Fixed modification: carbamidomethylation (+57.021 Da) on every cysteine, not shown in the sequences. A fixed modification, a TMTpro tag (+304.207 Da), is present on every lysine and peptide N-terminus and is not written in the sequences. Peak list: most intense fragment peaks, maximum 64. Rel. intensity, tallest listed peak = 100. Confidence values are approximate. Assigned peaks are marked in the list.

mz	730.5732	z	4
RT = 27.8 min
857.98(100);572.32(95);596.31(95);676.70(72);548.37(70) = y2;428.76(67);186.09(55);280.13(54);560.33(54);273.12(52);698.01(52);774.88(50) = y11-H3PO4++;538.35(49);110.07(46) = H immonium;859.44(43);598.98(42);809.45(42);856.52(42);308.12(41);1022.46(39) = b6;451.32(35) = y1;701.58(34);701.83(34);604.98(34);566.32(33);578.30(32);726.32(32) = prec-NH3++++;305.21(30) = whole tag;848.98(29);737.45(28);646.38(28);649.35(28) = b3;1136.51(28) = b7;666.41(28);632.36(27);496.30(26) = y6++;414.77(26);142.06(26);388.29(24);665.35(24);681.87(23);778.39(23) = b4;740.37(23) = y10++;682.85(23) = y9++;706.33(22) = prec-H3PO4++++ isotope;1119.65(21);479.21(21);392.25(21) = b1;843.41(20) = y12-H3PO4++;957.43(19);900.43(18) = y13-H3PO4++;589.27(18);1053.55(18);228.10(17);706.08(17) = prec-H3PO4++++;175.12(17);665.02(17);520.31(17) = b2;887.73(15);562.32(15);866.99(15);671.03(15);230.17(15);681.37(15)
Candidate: SQEEEDNHS[Phospho]DEEDRASEPK - secure
Modifications: phosphorylation on S9; Formula: C102[13C]14H182N29[15N]4O52P; Calculated monoisotopic mass: 2918.2700 Da; Cleavages seen: 11 of 18; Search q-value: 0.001; Taxon: Homo sapiens; Neutral mass: 2918.264 Da; Termini: one end was not made by the enzyme; Order taken from the database: E5-D6, H8-S9, E11-D13, R14-E17

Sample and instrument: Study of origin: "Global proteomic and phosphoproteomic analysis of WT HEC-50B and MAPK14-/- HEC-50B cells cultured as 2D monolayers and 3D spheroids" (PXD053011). The sample was taken from Homo sapiens. Proteolysis: trypsin. Peptides were fragmented with HCD and the spectra were recorded on Orbitrap Exploris 480.